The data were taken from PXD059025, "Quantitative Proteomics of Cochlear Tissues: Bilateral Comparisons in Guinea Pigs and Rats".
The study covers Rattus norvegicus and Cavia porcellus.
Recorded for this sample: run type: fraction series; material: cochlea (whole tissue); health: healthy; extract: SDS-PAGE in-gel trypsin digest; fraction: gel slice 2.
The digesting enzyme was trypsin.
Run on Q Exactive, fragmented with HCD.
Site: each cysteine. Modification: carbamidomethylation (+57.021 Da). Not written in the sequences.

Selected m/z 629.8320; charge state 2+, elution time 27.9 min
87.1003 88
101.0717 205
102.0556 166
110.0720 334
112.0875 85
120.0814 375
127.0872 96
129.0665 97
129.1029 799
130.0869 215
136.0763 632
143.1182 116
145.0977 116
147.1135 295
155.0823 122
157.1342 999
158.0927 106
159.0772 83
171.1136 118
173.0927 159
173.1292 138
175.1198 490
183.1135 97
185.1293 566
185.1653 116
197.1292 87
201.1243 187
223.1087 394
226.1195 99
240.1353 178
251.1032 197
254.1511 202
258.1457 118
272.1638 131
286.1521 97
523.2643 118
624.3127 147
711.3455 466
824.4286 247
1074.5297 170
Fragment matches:
175.12: y1 +R
523.26: y4 +GYQ
624.31: y5 +T
711.35: y6 +S
824.43: y7 +L
1074.53: y9 +SY
185.13: b2 +AI
272.16: b3 +S
158.09: y1-NH3
286.15: y2-NH3
254.15: b3-H2O
157.13: a2
159.08: internal TG
173.13: internal IS-CO
183.11: internal IS-H2O
201.12: internal IS
223.11: internal SY-CO
251.10: internal SY
101.07: imm(Q)
112.09: imm(R-NH3)
136.08: imm(Y)
Proposed peptide: AISYLSTGYQR - confident, 99%
Modifications: none
Mass error: +11.2 ppm
Intensity explained: 61%
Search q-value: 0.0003
Measured neutral mass: 1257.649 Da
Stretches of unproven order: A1-I2, G8-Q10